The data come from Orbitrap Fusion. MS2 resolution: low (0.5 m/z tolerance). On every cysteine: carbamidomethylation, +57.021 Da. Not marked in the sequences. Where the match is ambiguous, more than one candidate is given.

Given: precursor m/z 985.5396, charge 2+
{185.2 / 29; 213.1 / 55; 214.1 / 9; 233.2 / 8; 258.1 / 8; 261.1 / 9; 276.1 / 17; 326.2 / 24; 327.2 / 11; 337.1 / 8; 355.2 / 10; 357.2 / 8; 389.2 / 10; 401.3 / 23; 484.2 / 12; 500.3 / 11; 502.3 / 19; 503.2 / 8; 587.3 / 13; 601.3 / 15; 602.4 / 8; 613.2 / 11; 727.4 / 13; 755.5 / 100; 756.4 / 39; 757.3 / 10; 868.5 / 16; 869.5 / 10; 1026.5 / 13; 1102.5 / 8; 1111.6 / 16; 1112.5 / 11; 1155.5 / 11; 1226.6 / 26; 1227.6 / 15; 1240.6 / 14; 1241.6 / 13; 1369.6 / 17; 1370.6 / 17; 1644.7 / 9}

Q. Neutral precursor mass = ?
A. 1969.065 Da, found by subtracting 1.00728 from the m/z and multiplying the difference by 2.

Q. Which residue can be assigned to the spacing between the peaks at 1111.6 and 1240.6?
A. Gap 129.0: glutamate (E), residue mass 129.0.

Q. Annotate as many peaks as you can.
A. a2+ = 185.2 | b2+ = 213.1 | b3+ = 326.2 | y3+ = 401.3 | y4+ = 500.3 | y5+ = 587.3 | b5+ = 601.3 | b5+ iso1 = 602.4 | y7+ = 755.5 | y7+ iso1 = 756.4 | y8+ = 868.5 | y8+ iso1 = 869.5 | b9+ = 1102.5 | y10+ = 1111.6 | y10+ iso1 = 1112.5 | y11+ = 1240.6 | y11+ iso1 = 1241.6 | y12+ = 1369.6 | y12+ iso1 = 1370.6 | y14+ = 1644.7

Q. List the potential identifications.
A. VLIFQEENEIPASVFVK[Label:13C(6)15N(2)] - confident

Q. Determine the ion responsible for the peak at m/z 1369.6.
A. What appears at m/z 1369.6 is y12+, namely the last 12 residues (EENEIPASVFVK), charge 1+.

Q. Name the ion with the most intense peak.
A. m/z 755.5 is labelled y7+, which refers to the last 7 residues (PASVFVK), charge 1+.